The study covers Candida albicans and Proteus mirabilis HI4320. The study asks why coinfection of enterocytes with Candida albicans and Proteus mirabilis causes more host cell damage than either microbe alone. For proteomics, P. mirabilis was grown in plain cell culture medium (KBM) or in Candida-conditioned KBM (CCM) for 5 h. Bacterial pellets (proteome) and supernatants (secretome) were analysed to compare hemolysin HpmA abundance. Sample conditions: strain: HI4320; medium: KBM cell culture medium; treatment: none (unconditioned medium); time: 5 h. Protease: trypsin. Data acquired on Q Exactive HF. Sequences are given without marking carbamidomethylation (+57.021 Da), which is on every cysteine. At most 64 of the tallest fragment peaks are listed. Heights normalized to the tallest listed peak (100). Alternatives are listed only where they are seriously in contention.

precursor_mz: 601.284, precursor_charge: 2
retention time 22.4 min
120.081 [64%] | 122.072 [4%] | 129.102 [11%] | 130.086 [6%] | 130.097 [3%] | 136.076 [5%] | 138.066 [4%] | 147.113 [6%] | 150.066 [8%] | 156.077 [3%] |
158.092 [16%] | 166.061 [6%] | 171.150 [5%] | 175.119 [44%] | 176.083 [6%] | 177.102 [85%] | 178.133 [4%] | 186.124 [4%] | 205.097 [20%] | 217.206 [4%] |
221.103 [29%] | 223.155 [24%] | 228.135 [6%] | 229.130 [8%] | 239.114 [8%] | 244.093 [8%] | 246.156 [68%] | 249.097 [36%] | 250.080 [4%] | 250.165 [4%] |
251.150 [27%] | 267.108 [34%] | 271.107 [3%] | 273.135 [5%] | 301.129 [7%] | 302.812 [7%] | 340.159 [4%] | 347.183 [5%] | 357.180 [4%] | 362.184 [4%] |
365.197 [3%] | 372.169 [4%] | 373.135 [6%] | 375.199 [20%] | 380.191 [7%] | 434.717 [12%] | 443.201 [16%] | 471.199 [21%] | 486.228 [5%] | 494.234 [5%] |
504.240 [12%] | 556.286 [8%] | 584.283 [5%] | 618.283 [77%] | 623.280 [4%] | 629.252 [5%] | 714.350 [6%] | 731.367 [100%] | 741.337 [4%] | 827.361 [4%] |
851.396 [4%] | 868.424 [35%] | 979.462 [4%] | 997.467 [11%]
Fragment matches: 175.119 (y1), 246.156 (y2), 375.199 (y3), 504.240 (y4), 618.283 (y5), 731.367 (y6), 868.424 (y7), 434.717 (y7^2), 997.467 (y8), 205.097 (b2), 471.199 (b4), 584.283 (b5), 827.361 (b7), 158.092 (y1-NH3), 229.130 (y2-NH3), 486.228 (y4-H2O), 301.129 (y5-NH3^2), 357.180 (y6-H2O^2), 851.396 (y7-NH3), 979.462 (y8-H2O), 177.102 (a2), 443.201 (a4), 556.286 (a5), 223.155 (internal HL-CO), 228.135 (internal LN), 239.114 (internal EH-CO), 244.093 (internal NE), 249.097 (internal EH-H2O), 251.150 (internal HL), 267.108 (internal EH), 362.184 (internal EHL-H2O), 373.135 (internal NEE), 380.191 (internal EHL), 494.234 (internal EHLN), 120.081 (F immonium)
Best hit: GFEHLNEEAR (confidence 99%)
Modified residues: none | Molecular formula: C51H76N16O18 | Calculated mass: 1200.5523 Da | Share of listed intensity explained: 83% | Backbone bonds with an ion: 8 of 9 | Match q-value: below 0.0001 | Protein's organism: Proteus mirabilis